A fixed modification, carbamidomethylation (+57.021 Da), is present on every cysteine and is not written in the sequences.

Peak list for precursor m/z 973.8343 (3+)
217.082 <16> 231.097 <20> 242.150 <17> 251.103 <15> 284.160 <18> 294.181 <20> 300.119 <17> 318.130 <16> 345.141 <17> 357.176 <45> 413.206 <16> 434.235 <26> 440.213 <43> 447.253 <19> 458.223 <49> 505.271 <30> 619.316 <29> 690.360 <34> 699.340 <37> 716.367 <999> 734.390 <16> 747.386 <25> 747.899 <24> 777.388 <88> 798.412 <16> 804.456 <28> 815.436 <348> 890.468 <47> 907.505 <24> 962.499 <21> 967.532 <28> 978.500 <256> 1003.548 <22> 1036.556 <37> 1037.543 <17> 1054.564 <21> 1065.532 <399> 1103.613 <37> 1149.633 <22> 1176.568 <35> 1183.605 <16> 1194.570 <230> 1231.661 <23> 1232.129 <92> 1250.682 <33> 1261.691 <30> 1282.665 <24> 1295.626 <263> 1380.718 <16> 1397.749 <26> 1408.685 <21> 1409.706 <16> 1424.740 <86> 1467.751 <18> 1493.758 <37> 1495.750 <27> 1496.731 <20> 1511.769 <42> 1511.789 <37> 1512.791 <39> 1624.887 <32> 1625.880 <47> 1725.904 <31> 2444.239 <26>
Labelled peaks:
434.235 y4
505.271 y5 +A
619.316 y6 +N
716.367 y7 +P
815.436 y8 +V
978.500 y9 +Y
1065.532 y10 +S
1194.570 y11 +E
1295.626 y12 +T
1408.685 y13 +L
1495.750 y14 +S
1231.661 y23++
242.150 b3 +LGA
357.176 b4 +D
458.223 b5 +T
907.505 b9
1103.613 b11 +PV
1261.691 b13 +SA
1424.740 b14 +Y
1511.789 b15 +S
1624.887 b16 +L
1725.904 b17 +T
699.340 y7-NH3
798.412 y8-NH3
1176.568 y11-H2O
2444.239 y23-H2O
440.213 b5-H2O
890.468 b9-NH3
1493.758 b15-H2O
747.386 b15-H2O++
962.499 b19-H2O++
217.082 int. DT
231.097 int. TE
251.103 int. YS
284.160 int. PVS
294.181 int. PPV
300.119 int. TES-H2O
318.130 int. TES
345.141 int. GADT
1512.791 b15 iso1
1625.880 b16 iso1
Top hit: LGADTPPVRPVSAYSLTESYVPNAGTTR (confident)
Modifications: none | Elemental formula: C128H203N35O43 | Mass error: +1.3 ppm | Matched intensity: 84% | Bond coverage: 17 of 27 | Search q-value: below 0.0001 | Organism: Sordaria macrospora | Precursor neutral mass: 2918.481 Da

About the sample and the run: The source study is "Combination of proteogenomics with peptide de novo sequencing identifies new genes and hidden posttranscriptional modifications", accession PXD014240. The sample analysed here came from Sordaria macrospora. Conditions of this sample: strain: R19027 (wild type); genotype: wild type; genome: PRJNA391581; material: mycelium; time: 7 days; medium: BMM liquid medium; method: trypsin digestion, pH 8. Digest: trypsin.